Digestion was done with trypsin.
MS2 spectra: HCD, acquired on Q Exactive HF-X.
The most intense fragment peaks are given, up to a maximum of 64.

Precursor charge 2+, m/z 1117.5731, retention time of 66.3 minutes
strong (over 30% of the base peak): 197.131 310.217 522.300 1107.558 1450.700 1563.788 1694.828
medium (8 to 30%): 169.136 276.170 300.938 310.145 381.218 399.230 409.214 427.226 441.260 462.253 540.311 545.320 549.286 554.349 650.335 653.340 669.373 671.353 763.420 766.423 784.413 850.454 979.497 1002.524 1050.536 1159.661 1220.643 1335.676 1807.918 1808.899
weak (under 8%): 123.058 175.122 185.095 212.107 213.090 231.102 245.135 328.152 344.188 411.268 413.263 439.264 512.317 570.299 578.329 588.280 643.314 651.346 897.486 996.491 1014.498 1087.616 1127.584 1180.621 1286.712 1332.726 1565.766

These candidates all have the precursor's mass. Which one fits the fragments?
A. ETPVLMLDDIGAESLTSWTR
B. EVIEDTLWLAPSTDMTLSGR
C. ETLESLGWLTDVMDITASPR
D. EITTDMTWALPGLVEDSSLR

It is A, ETPVLMLDDIGAESLTSWTR.

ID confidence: very strong, 99%
Peak annotations: {"169.136": "PV-CO internal", "175.122": "y1", "197.131": "PV internal", "213.090": "b2-H2O", "231.102": "b2", "245.135": "LM internal", "276.170": "y2", "310.145": "b3-H2O", "310.217": "PVL internal", "328.152": "b3", "399.230": "a4", "409.214": "b4-H2O", "411.268": "TPVL internal", "427.226": "b4", "441.260": "PVLM internal", "462.253": "y3", "512.317": "a5", "522.300": "b5-H2O", "540.311": "b5", "549.286": "y4", "554.349": "PVLML internal", "650.335": "y5", "653.340": "b6-H2O", "669.373": "PVLMLD internal", "671.353": "b6", "763.420": "y6", "766.423": "b7-H2O", "850.454": "y7", "979.497": "y8", "996.491": "b9-H2O", "1002.524": "y18^2", "1014.498": "b9", "1050.536": "y9", "1107.558": "y10", "1127.584": "b10", "1220.643": "y11", "1335.676": "y12", "1450.700": "y13", "1563.788": "y14", "1694.828": "y15", "1807.918": "y16"}